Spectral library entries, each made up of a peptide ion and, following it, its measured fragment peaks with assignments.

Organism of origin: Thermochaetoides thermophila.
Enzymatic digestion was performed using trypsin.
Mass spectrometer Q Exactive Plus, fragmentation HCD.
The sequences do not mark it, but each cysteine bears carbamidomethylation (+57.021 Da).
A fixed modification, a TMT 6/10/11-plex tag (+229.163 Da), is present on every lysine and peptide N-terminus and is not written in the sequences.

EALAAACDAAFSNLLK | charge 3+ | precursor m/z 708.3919
110.0710 22
120.0804 31 imm F
133.0427 12 imm C(cam)
136.0753 37
149.5539 21
149.5615 13
159.0911 17
173.4674 13
175.1186 13
183.1487 17
212.1024 12
230.1696 40 tag ion
248.1801 46
276.0639 22
347.1010 23 int. ACD
376.2745 100 y1
378.7245 21
418.1373 10 int. AACD
476.2748 28
477.3225 16
488.3064 12
489.3586 84 y2
503.2828 18
523.3444 11
539.3377 29
543.3323 16 b3
551.7723 13
560.2857 12
571.3658 14
602.4436 17 y3
604.3873 12
614.3700 36 b4
631.3416 61
652.4224 14
685.4058 59 b5
694.4265 11
700.4564 35
700.9376 13
716.4894 18 y4
717.4825 12
723.4595 14
730.9020 23
744.4265 59
756.4441 63 b6
783.9318 11
786.4963 11 y5-NH3
787.4430 26
803.5185 36 y5
814.4885 25
815.4213 17
818.5169 12
819.4506 35
843.9854 15
854.4963 23
857.5115 17
876.4946 11
908.5070 41
924.5204 58
950.5858 19 y6
965.5518 14
986.5532 17
1031.4996 15 b8
1102.5396 13 b9
1173.5763 16 b10
Match confidence: 99%

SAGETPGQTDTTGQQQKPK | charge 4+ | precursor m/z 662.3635
101.0710 2 imm Q
155.0815 5 int. PG
172.1082 10
173.4643 3
217.0819 3 int. TD
230.1701 10 tag ion
255.1455 2
283.1400 18 int. PGQ
317.2014 3 b1
329.1736 3
376.2759 3 y1
384.1860 4 int. TPGQ
388.2391 4 b2
414.7244 2
415.7963 7 y3^2
445.2609 8 b3
473.3286 32 y2
479.8260 8 y4^2
481.2026 2
499.2145 6 int. PGQTD
543.8561 10 y5^2
546.3092 6 a4
574.3036 48 b4
594.6686 3
599.3746 2 y6-NH3^2
600.6721 2
607.8865 6 y6^2
627.8837 3 y7-NH3^2
631.3201 10
635.8937 3
636.3958 29 y7^2
646.3573 5
647.3571 17 a5
652.0301 8
652.3610 12
657.3406 12 b5-H2O
658.0341 11 y14^3
674.3488 4
675.3514 100 b5
686.4229 2
686.9197 27 y8^2
728.9355 3 y9-NH3^2
736.9424 3
737.4438 36 y9^2
785.9515 5 y10-H2O^2
794.9575 40 y10^2
829.4263 15 b7
830.5818 3 y3
836.4751 7 y11-H2O^2
844.9805 4
845.4810 46 y11^2
891.9912 3
900.5045 4 y12-H2O^2
909.5087 6 y12^2
920.5063 5
929.0148 4 y13-H2O^2
929.5084 11 y13-NH3^2
938.0206 13 y13^2
957.4841 12 b8
958.6494 3 y4
977.5413 2 y14-H2O^2
978.0381 4 y14-NH3^2
986.5491 4 y14^2
1217.6178 2
Match confidence: 99%

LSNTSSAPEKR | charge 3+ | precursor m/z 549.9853
110.0706 8
173.4651 62
173.4743 10
175.1186 32 y1
225.0417 12
230.1696 59 tag ion
239.0943 40
248.1801 100
266.6915 27 y2^2
289.1610 21
295.1021 11
299.0605 13
343.2531 7 b1
358.2281 12
369.1195 9
371.2253 9 y4-NH3^2
376.2743 19
471.3128 8
473.3270 13
500.8065 10
518.2957 9
528.6397 9
535.3321 21
535.6678 28
538.1093 7
541.2956 12
542.3494 15
543.9876 22
544.3191 33
544.3708 6
556.2874 7
585.3547 14
609.8354 8 y9^2
653.3495 29 y10^2
709.8923 16
715.3953 10
725.4252 8
736.9022 9
737.4016 14
737.9124 10
738.4084 15
738.8989 15
741.4440 14 y4-NH3
742.3858 12
745.4115 10
745.9108 64
746.9150 82
747.4158 90
801.4293 11 b6-H2O
804.4097 9
811.4470 16
819.4379 11 b6
852.4778 42
870.4797 11
874.4545 6
890.4734 12 b7
925.4819 7
941.5300 19
942.5253 60
944.5347 32
945.5330 43
946.5249 15
1003.5687 7 y7
1116.5613 10 b9
Match confidence: 99%